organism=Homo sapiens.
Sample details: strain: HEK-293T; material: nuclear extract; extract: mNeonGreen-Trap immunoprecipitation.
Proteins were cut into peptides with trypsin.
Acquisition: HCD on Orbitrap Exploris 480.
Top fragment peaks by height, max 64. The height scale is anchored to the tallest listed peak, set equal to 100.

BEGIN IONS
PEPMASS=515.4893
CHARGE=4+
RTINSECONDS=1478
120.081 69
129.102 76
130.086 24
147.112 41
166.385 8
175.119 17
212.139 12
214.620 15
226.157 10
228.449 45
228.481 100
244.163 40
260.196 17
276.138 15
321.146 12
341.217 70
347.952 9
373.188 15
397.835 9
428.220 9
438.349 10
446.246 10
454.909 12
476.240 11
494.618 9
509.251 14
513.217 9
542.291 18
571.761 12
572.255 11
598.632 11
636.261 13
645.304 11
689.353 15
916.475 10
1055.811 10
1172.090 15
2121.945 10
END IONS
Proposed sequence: KM[Oxidation]PM[Oxidation]ENENHQVFSNPPK (confidence 99%)
Monoisotopic mass: 2057.9299 Da
Mass error: -0.9 ppm
Intensity explained: 51%
Bonds covered: 9 of 16
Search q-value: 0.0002
From protein: MORC family CW-type zinc finger protein 4 (MORC4, Q8TE76)
Taxon: Homo sapiens
Observed mass: 2057.928 Da
Annotated peaks:
120.08,F immonium
129.10,y1-H2O
130.09,y1-NH3
147.11,y1
212.14,b2-CH4SO
244.16,y2
276.14,b2
341.22,y3
373.19,b3
542.29,y5
636.26,b10^2
689.35,y6
916.48,y8